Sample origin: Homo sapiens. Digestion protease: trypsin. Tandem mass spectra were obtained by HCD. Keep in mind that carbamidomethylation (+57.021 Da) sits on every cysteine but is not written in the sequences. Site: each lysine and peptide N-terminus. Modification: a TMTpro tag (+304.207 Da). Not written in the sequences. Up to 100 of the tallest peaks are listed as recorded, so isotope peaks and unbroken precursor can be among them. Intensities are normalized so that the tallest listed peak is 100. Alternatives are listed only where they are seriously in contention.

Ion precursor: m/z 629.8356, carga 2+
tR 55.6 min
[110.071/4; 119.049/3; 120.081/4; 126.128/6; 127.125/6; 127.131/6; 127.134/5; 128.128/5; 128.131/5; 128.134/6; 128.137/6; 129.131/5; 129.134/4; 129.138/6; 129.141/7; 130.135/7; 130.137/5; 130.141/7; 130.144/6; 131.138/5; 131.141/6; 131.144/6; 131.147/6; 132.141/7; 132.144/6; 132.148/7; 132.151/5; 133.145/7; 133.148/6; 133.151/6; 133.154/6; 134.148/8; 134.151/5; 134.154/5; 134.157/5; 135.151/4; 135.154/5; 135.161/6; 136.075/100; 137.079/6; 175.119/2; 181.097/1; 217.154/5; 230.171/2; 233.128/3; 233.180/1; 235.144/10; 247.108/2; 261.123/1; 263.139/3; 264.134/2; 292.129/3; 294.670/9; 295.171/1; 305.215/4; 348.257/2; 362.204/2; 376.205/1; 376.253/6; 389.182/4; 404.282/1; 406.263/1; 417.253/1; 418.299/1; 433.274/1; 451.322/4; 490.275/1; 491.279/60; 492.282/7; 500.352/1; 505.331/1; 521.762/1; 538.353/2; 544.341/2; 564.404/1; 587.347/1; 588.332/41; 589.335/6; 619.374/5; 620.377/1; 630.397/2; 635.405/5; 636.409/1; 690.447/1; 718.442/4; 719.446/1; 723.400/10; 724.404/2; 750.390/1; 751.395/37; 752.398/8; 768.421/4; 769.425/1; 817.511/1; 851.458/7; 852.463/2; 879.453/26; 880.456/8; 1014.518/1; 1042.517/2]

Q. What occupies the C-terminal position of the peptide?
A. Valine, written V.

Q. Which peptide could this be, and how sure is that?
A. ADPYQYVV, very strong, 98%

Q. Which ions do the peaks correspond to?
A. 217.154 = y2; 376.253 = b1; 491.279 = b2; 588.332 = b3; 751.395 = b4; 879.453 = b5; 1042.517 = b6; 348.257 = a1; 723.400 = a4; 851.458 = a5; 1014.518 = a6; 233.128 = int. PY-CO; 235.144 = int. YV-CO; 261.123 = int. PY; 263.139 = int. YV; 264.134 = int. YQ-CO; 292.129 = int. YQ; 389.182 = int. PYQ; 136.075 = Imm-Y; 305.215 = intact tag; 126.128 = reporter ion; 127.125 = reporter ion; 127.131 = reporter ion; 127.134 = reporter ion; 128.128 = reporter ion; 128.131 = reporter ion; 128.134 = reporter ion; 128.137 = reporter ion; 129.131 = reporter ion; 129.134 = reporter ion; 129.138 = reporter ion; 129.141 = reporter ion; 130.135 = reporter ion; 130.137 = reporter ion; 130.141 = reporter ion; 130.144 = reporter ion; 131.138 = reporter ion; 131.141 = reporter ion; 131.144 = reporter ion; 131.147 = reporter ion; 132.141 = reporter ion; 132.144 = reporter ion; 132.148 = reporter ion; 132.151 = reporter ion; 133.145 = reporter ion; 133.148 = reporter ion; 133.151 = reporter ion; 133.154 = reporter ion; 134.148 = reporter ion; 134.151 = reporter ion; 134.154 = reporter ion; 134.157 = reporter ion; 135.151 = reporter ion; 135.154 = reporter ion; 135.161 = reporter ion; 137.079 = Imm-Y M+1; 492.282 = b2 M+1; 589.335 = b3 M+1; 724.404 = a4 M+1; 752.398 = b4 M+1; 852.463 = a5 M+1; 880.456 = b5 M+1

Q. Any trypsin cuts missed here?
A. The peptide contains none.